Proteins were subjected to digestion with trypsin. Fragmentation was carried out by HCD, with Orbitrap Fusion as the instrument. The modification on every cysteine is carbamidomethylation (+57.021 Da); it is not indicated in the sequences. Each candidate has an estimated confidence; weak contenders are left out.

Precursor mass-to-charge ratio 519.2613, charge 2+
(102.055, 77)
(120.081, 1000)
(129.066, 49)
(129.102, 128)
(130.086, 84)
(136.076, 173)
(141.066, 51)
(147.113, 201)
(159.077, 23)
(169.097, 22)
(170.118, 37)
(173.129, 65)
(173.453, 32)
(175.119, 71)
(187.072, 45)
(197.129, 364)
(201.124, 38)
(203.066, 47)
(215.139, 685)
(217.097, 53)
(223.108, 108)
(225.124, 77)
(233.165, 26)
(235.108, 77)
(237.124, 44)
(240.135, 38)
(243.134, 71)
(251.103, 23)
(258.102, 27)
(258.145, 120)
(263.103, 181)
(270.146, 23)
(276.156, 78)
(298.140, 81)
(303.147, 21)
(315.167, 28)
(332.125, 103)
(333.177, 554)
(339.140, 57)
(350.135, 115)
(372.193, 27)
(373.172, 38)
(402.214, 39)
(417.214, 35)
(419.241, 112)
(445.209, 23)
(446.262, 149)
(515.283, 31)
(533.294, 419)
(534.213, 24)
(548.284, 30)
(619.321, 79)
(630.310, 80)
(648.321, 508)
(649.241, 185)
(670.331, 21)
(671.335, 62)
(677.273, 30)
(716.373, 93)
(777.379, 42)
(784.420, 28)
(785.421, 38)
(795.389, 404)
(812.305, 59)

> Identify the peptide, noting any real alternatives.
1. ELFDSIGEK - secure, 99%

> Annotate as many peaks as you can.
102.055 a_1
120.081 imm(F)
129.102 y_1-H2O
130.086 y_1-NH3
147.113 y_1
159.077 internal-GE-CO
173.129 internal-SI-CO
187.072 internal-GE
201.124 internal-SI
203.066 internal-DS
215.139 a_2
225.124 b_2-H2O
235.108 internal-FD-CO
243.134 b_2
258.145 y_2-H2O
263.103 internal-FD
276.156 y_2
315.167 y_3-H2O
332.125 internal-FDS-H2O
333.177 y_3
350.135 internal-FDS
372.193 b_3-H2O
373.172 internal-DSIG
446.262 y_4
515.283 y_5-H2O
533.294 y_5
630.310 y_6-H2O
648.321 y_6
777.379 y_7-H2O
795.389 y_7

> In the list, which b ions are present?
b2.

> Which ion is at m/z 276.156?
The ion at m/z 276.156 is y_2, corresponding to the last 2 residues (EK), charge 1+.

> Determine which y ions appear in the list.
y1, y2, y3, y4, y5, y6 and y7.